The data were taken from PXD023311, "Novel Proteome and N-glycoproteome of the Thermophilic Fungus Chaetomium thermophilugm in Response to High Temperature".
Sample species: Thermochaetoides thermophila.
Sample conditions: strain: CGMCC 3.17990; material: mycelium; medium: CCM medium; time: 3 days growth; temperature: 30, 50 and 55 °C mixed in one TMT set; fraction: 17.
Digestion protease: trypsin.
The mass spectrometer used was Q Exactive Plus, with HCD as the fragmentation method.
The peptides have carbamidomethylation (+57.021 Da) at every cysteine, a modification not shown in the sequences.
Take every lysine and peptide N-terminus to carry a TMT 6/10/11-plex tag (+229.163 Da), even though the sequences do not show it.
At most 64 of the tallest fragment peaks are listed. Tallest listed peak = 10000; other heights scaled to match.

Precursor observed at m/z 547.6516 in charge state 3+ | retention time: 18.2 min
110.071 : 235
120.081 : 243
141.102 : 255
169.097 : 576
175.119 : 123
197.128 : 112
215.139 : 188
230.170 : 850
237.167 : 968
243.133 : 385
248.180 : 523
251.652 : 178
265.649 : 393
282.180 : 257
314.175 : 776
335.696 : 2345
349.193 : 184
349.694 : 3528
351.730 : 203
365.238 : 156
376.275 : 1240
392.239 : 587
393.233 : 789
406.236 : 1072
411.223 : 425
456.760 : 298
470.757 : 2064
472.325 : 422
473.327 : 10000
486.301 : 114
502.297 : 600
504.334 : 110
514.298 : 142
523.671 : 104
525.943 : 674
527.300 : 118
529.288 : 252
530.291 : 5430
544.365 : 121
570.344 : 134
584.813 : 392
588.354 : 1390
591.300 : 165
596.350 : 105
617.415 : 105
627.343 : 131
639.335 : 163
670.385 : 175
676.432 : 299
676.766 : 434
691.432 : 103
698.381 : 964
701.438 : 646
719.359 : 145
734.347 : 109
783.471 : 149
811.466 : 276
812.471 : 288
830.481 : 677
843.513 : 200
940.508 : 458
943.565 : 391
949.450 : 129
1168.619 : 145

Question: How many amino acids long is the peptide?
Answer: 10 residues in total.

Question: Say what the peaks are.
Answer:
110.071: Imm-H
141.102: internal PA-CO
169.097: internal PA
215.139: internal IE-CO
230.170: cleaved tag
237.167: y2++
243.133: internal IE
265.649: b2++
282.180: internal PAI
314.175: b3++
349.694: b4++
365.238: a1
376.275: y1
393.233: b1
406.236: b5++
411.223: internal PAIE
470.757: b6++
473.327: y2
502.297: a2
527.300: b7++
530.291: b2
570.344: y3-H2O
584.813: b8++
588.354: y3
627.343: b3
639.335: internal PAIEID
670.385: a4
698.381: b4
701.438: y4
783.471: a5
811.466: b5
812.471: y5-H2O
830.481: y5
940.508: b6
943.565: y6
1168.619: b8

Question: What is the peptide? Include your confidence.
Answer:
1) YHPAIEIDPK, 0.99

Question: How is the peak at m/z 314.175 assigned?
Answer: That peak, m/z 314.175, is b3++: the first 3 residues (YHP), charge 2+.

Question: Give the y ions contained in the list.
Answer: y1, y2, y3, y4, y5 and y6.

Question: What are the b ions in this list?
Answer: b1, b2, b3, b4, b5, b6, b7 and b8.

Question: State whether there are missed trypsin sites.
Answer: There are none.